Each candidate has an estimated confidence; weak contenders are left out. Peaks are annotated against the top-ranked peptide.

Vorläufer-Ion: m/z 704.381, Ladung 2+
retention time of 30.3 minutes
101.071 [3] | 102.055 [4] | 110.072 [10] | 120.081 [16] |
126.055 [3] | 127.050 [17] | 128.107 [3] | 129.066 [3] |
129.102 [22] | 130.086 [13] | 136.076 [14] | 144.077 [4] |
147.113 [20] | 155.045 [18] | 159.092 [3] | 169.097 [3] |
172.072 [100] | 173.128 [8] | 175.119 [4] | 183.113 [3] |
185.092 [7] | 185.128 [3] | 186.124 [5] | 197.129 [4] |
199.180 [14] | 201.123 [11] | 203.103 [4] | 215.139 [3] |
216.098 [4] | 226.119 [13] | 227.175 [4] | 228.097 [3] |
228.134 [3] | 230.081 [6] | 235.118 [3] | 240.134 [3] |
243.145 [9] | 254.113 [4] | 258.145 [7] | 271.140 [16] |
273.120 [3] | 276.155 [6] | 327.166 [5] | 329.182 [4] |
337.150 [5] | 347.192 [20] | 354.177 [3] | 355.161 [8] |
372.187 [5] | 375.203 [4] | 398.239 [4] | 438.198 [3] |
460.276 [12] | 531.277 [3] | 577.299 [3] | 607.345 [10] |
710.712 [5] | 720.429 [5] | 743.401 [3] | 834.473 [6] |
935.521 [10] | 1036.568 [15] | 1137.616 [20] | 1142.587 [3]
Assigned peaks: y1 147.11; y2 276.16; y3 347.19; y4 460.28; y5 607.35; y6 720.43; y7 834.47; y8 935.52; y9 1036.57; y10 1137.62; b2 172.07; b3 271.14; b4 372.19; y1-H2O 129.10; y1-NH3 130.09; y2-H2O 258.15; y3-H2O 329.18; b2-NH3 155.05; b3-NH3 254.11; b4-H2O 354.18; b4-NH3 355.16; a2 144.08; a3 243.15; int VT-CO 173.13; int VT-H2O 183.11; int TT-H2O 185.09; int IA 185.13; int VT 201.12; int TT 203.10; int TN 216.10; int NL 228.13; int NLF 375.20; E immonium 102.06; F immonium 120.08
Top hit: GNVTTTNLFIAEK [99%]
Molecular formula: C62H102N16O21 | Calculated monoisotopic mass: 1406.7405 Da | Intensity explained: 72% | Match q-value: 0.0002 | Precursor neutral mass: 1406.747 Da | Stretches of unproven order: G1-N2

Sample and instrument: Source organism: Roseburia intestinalis L1-82. The sample: strain: L1-82; genome: PRJNA30005; medium: YCFA with 0.5% acetylated galactoglucomannan; time: mid-exponential phase. The protease used was trypsin. The instrument was Q Exactive, and the fragmentation method was HCD.